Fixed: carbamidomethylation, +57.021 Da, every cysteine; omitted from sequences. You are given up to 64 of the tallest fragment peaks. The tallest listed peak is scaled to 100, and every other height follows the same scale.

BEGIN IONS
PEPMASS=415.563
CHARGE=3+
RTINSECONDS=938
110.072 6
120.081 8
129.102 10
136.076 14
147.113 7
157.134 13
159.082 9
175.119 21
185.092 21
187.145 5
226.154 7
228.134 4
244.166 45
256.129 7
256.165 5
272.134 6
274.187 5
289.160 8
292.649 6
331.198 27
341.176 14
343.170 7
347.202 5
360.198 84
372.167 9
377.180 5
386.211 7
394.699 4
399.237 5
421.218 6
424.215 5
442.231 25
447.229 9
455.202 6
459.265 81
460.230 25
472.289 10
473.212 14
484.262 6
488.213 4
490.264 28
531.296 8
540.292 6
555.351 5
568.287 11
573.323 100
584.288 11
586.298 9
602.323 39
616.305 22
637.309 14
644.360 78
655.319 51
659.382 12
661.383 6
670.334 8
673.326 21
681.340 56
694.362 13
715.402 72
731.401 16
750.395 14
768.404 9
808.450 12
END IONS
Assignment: YAHTLSLVANR
Confidence in the match: 0.99
Mods: none
Share of listed intensity explained: 31%
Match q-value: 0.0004
Protein: Serine/threonine-protein phosphatase (PPAR00522_LOCUS13700, A0A7S0V3D6)
Protein positions: 164-174
Precursor neutral mass: 1243.667 Da
Stretches of unproven order: Y1-H3
Peak annotations: y1 (175.119), y2 (289.160), y3 (360.198), y4 (459.265), y6 (659.382), b3 (372.167), b4 (473.212), b5 (586.298), b6 (673.326), y2-NH3 (272.134), y3-NH3 (343.170), b4-H2O (455.202), b5-H2O (568.287), b6-H2O (655.319), b7-H2O (768.404), imm(H) (110.072), imm(Y) (136.076)

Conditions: Biological source: Polytomella sp. SAG 198.80. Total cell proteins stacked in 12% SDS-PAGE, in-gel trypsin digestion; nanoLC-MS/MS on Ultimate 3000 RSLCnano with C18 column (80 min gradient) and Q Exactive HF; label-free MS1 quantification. Sample details: strain: SAG 198.80; material: cells; medium: HBP medium with butyrate (1 gC/L); time: exponential growth phase. The digesting enzyme was trypsin. Recorded on Q Exactive HF.